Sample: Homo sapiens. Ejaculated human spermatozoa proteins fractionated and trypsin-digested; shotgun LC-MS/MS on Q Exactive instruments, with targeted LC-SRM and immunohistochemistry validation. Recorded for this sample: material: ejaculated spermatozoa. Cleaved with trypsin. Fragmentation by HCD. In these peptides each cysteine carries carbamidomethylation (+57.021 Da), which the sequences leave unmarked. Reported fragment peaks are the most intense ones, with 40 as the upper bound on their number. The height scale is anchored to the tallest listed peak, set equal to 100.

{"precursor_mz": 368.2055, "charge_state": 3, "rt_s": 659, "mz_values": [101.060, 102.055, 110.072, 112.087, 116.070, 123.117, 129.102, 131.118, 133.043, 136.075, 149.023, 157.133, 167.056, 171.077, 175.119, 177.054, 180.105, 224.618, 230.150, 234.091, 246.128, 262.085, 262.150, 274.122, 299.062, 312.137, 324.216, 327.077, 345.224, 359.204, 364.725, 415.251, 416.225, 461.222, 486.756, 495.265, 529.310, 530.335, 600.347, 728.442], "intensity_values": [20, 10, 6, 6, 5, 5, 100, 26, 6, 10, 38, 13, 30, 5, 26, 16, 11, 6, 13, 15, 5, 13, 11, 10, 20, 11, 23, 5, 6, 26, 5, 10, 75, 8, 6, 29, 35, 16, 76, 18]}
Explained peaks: 175.119 = y1, 262.150 = y2, 359.204 = y3, 180.105 = y3++, 416.225 = y4, 529.310 = y5, 600.347 = y6, 728.442 = y7, 364.725 = y7++, 415.251 = y8++, 495.265 = y9++, 274.122 = b2, 246.128 = a2, 230.150 = int(TK), 234.091 = int(CT-CO), 262.085 = int(CT), 112.087 = imm(R-NH3), 133.043 = imm(C(cam))
Best hit: LCTKALGPSR (confidence 99%)
Mass error: -1.6 ppm
Share of listed intensity explained: 50%
Bonds covered: 9 of 9
Source protein: Polyamine-modulated factor 1-binding protein 1 (PMFBP1, Q8TBY8)
Location: 955-964
Residues whose order the peaks leave open: none